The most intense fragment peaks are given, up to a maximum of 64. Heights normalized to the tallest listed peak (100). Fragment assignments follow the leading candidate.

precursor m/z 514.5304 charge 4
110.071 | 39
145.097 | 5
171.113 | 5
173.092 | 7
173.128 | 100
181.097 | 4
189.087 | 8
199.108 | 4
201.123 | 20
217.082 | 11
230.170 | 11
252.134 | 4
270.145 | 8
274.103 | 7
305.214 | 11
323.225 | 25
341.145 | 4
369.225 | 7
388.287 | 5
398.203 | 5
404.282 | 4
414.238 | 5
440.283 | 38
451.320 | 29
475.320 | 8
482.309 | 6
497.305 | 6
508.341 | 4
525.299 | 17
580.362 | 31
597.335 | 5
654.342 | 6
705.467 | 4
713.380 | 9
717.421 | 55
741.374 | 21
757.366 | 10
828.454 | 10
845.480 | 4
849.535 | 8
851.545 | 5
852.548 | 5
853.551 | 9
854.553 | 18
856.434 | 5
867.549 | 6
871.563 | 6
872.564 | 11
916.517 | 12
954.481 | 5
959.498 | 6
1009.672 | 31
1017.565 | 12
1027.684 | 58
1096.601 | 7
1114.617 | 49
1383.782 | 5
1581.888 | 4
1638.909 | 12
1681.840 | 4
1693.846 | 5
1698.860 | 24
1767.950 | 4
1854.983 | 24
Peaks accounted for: 451.320 (y1+ +K[+304.2071]), 580.362 (y2+ +E), 717.421 (y3+ +H), 845.480 (y4+ +Q), 916.517 (y5+ +A), 1017.565 (y6+ +T), 1114.617 (y7+ +P), 828.454 (y4-NH3+), 414.238 (y4-H2O++), 1096.601 (y7-H2O+), 252.134 (int. PTA-H2O), 270.145 (int. PTA), 274.103 (int. SEG), 398.203 (int. PTAQ), 110.071 (Imm-H), 305.214 (intact tag)
Sequence: [+304.2071]-SLSEGYPTAQHEK[+304.2071]
Est. probability: 0.99
Not ruled out: -
PTMs: a TMTpro tag on the N-terminus and a TMTpro tag on K13
Formula: C78[13C]14H145N19[15N]4O29
Theoretical neutral mass: 2054.0930 Da
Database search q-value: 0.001
Source protein: Very long-chain specific acyl-CoA dehydrogenase, mitochondrial (Acadvl, P45953)
Observed mass: 2054.092 Da

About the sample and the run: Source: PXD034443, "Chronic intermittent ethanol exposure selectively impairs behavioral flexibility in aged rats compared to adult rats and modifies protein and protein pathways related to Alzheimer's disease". Sample species: Rattus norvegicus. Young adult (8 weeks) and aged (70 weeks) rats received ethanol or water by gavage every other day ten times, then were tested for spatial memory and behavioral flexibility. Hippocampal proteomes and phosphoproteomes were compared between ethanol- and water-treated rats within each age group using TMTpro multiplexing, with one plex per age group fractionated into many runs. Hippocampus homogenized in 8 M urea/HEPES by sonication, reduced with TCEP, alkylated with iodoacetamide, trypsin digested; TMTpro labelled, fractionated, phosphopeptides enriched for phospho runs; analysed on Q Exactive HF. Recorded for this sample: material: hippocampus; time: young adult (8 weeks old at start); tmt mix: ethanol gavage and water gavage rats; fraction: 23. Peptides were generated by digestion with trypsin. Measured on Q Exactive HF.